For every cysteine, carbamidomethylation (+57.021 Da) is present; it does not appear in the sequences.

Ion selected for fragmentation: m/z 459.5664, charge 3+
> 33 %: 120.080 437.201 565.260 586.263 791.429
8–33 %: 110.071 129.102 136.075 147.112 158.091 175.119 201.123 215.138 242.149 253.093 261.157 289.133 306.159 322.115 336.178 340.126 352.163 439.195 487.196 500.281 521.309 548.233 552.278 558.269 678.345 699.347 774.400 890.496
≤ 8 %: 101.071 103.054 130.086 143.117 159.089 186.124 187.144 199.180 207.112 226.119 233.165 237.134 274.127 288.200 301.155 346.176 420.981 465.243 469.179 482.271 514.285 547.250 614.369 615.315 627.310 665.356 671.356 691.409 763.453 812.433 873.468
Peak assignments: 175.119 = y1+; 306.159 = y2+; 437.201 = y3+; 565.260 = y4+; 678.345 = y5+; 791.429 = y6+; 890.496 = y7+; 514.285 = y8++; 615.315 = y10++; 487.196 = b4+; 586.263 = b5+; 699.347 = b6+; 812.433 = b7+; 158.091 = y1-NH3+; 289.133 = y2-NH3+; 547.250 = y4-H2O+; 548.233 = y4-NH3+; 774.400 = y6-NH3+; 873.468 = y7-NH3+; 469.179 = b4-H2O+; 207.112 = a2+; 558.269 = a5+; 671.356 = a6+; 237.134 = int HV; 242.149 = int LQ; 253.093 = int DH; 322.115 = int SDH-H2O; 340.126 = int SDH; 352.163 = int DHV; 439.195 = int SDHV; 101.071 = Q immonium; 110.071 = H immonium; 120.080 = F immonium
Putative peptide: FSDHVLLQMMR [secure, 99%]
Elemental formula: C60H97N17O16S2
Monoisotopic mass: 1375.6741 Da
Precursor mass error: +2.4 ppm
From protein: Arginyl-tRNA synthetase (TGME49_270690, S8GIW4)
Residues: 796-806
Taxon: Toxoplasma gondii
Residues whose order the peaks leave open: S2-D3

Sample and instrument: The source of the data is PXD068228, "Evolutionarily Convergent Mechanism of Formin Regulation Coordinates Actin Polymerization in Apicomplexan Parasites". Taxon: Toxoplasma gondii ME49. Sample details: strain: ME49; extract: in-gel tryptic digest. The protein sample was treated with trypsin for digestion. Analysis was carried out on Orbitrap Eclipse.